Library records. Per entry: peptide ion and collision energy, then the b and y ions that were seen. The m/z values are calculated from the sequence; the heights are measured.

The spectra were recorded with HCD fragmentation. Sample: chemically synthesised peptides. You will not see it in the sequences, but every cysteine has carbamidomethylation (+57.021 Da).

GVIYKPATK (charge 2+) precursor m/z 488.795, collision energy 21
147.11(6) = y(1)
157.10(14) = b(2)
248.16(3) = y(2)
270.18(21) = b(3)
354.21(5) = y(6)^2
410.75(100) = y(7)^2
416.25(14) = y(4)
433.24(4) = b(4)
460.28(3) = y(8)^2
544.35(15) = y(5)
707.41(46) = y(6)
729.43(2) = b(7)
820.49(23) = y(7)
830.48(4) = b(8)

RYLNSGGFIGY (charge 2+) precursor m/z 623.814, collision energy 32
182.08(42) = y(1)
239.10(45) = y(2)
320.17(1) = b(2)
346.18(2) = b(6)^2
352.19(6) = y(3)
374.69(3) = b(7)^2
433.26(3) = b(3)
547.30(5) = b(4)
634.33(2) = b(5)
691.35(4) = b(6)
748.37(52) = b(7)
895.44(100) = b(8)
1008.53(30) = b(9)
1065.55(17) = b(10)

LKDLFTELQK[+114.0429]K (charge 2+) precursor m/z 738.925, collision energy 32
147.11(19) = y(1)
242.19(49) = b(2)
357.21(70) = b(3)
389.25(100) = y(2)
470.30(25) = b(4)
504.28(20) = y(7)^2
517.31(37) = y(3)
617.37(23) = b(5)
630.39(37) = y(4)
682.38(44) = y(10)^2
718.41(9) = b(6)
759.44(31) = y(5)
847.46(11) = b(7)
860.48(75) = y(6)
1007.55(86) = y(7)
1120.64(31) = y(8)
1235.66(79) = y(9)

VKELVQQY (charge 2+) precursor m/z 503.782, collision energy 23
182.08(100) = y(1)
228.17(33) = b(2)
310.14(52) = y(2)
349.22(4) = b(6)^2
357.21(11) = b(3)
413.25(8) = b(7)^2
438.20(37) = y(3)
470.30(26) = b(4)
537.27(14) = y(4)
569.37(51) = b(5)
697.42(22) = b(6)
779.39(6) = y(6)
825.48(15) = b(7)

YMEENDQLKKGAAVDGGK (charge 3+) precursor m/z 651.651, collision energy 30
147.11(5) = y(1)
204.13(3) = y(2)
261.16(24) = y(3)
295.11(14) = b(2)
376.18(13) = y(4)
401.72(4) = y(9)^2
424.15(5) = b(3)
475.25(4) = y(5)
546.29(8) = y(6)
553.20(1) = b(4)
617.33(4) = y(7)
640.30(1) = b(10)^2
643.86(5) = y(13)^2
674.35(24) = y(8)
700.88(17) = y(14)^2
765.40(28) = y(15)^2
802.44(14) = y(9)
829.92(100) = y(16)^2
895.44(38) = y(17)^2

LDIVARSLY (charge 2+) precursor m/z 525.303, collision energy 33
182.08(39) = y(1)
229.12(35) = b(2)
295.17(20) = y(2)
342.20(12) = b(3)
441.27(2) = b(4)
538.30(17) = y(4)
609.34(73) = y(5)
668.41(3) = b(6)
708.40(100) = y(6)
755.44(8) = b(7)
821.49(68) = y(7)
936.51(47) = y(8)

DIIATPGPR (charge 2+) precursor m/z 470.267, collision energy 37
175.12(24) = y(1)
213.63(9) = y(4)^2
229.12(57) = b(2)
264.15(2) = y(5)^2
272.17(11) = y(2)
329.19(7) = y(3)
342.20(12) = b(3)
413.24(2) = b(4)
426.25(66) = y(4)
527.29(37) = y(5)
598.33(100) = y(6)
668.36(3) = b(7)
711.41(86) = y(7)
765.41(2) = b(8)

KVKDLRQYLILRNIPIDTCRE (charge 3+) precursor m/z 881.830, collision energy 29
148.06(6) = y(1)
228.17(3) = b(2)
445.71(4) = y(7)^2
471.29(5) = b(4)
565.24(79) = y(4)
572.85(5) = b(9)^2
629.39(6) = b(10)^2
637.32(5) = y(10)^2
680.27(3) = y(5)
685.93(3) = b(11)^2
740.48(3) = b(6)
821.00(9) = b(13)^2
877.54(15) = b(14)^2
888.48(4) = y(14)^2
890.40(32) = y(7)
952.51(7) = y(15)^2
1003.49(5) = y(8)
1031.60(7) = b(8)
1040.13(100) = b(17)^2
1087.10(5) = y(17)^2
1117.53(5) = y(9)

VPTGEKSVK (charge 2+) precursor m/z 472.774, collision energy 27
147.11(7) = y(1)
197.13(6) = b(2)
374.71(6) = y(7)^2
423.24(100) = y(8)^2
461.31(1) = y(4)
647.37(7) = y(6)
699.37(2) = b(7)
748.42(17) = y(7)
798.44(2) = b(8)
845.47(10) = y(8)

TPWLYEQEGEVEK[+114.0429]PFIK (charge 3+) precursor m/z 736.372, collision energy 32
147.11(20) = y(1)
199.11(10) = b(2)
260.20(14) = y(2)
373.73(4) = y(5)^2
385.19(22) = b(3)
407.27(6) = y(3)
438.25(3) = y(6)^2
487.79(7) = y(7)^2
498.27(23) = b(4)
504.32(100) = y(4)
661.33(22) = b(5)
709.37(2) = y(11)^2
746.46(41) = y(5)
790.38(26) = b(6)
855.42(5) = y(13)^2
875.50(50) = y(6)
918.44(18) = b(7)
974.57(38) = y(7)
1047.48(9) = b(8)
1053.53(2) = y(16)^2
1103.61(9) = y(8)
1104.50(8) = b(9)
1160.63(24) = y(9)
1233.54(11) = b(10)
1289.67(8) = y(10)
1417.73(2) = y(11)